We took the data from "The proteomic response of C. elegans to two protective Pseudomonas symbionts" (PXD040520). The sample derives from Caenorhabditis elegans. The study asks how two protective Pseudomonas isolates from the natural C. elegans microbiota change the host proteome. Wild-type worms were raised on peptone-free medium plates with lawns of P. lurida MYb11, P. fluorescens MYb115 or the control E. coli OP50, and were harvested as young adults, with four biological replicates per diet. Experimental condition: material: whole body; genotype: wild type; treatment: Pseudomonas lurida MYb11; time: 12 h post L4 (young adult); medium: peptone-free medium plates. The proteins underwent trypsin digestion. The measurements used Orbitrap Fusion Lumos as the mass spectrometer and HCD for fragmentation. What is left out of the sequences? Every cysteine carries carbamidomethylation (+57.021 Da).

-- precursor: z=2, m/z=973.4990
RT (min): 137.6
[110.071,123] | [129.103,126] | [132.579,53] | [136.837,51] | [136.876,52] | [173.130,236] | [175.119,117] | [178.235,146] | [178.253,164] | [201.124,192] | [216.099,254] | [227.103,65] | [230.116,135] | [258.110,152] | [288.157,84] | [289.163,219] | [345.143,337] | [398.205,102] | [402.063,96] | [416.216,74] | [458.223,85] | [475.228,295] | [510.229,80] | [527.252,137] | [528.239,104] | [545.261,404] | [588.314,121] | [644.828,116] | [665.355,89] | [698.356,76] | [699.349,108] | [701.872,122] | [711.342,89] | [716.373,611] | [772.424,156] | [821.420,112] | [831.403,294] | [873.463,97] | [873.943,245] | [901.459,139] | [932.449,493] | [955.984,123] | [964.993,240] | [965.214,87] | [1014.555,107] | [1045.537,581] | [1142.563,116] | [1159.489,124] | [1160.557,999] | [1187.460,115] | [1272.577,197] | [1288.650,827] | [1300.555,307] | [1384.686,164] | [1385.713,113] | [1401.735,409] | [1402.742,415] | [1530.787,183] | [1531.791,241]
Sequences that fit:
1. SLSQEIKDLTDQLGEGGR (confident, 99%)
Mods: none; Molecular formula: C80H136N24O32; Monoisotopic mass: 1944.9752 Da; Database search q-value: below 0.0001; Protein match: Myosin-4 (unc-54, P02566); Organism: Caenorhabditis elegans; Neutral mass: 1944.983 Da; Residues the ladder does not order: S1-L2, G14-E15
Labelled peaks:
  173.13 a2
  175.12 y1
  201.12 b2
  216.10 int. SQ
  230.12 int. QE-CO
  258.11 int. QE
  288.16 b3
  289.16 y3
  345.14 int. SQE
  398.21 b4-H2O
  416.22 b4
  475.23 y5
  527.25 b5-H2O
  528.24 b5-NH3
  545.26 b5
  588.31 y6
  644.83 y12(2+)
  698.36 y7-H2O
  699.35 y7-NH3
  716.37 y7
  821.42 y15-NH3(2+)
  831.40 y8
  901.46 b8
  932.45 y9
  964.99 p-NH3(2+)
  1014.56 b9
  1045.54 y10
  1142.56 y11-H2O
  1160.56 y11
  1288.65 y12
  1401.74 y13
  1402.74 y13 M+1
  1530.79 y14
  1531.79 y14 M+1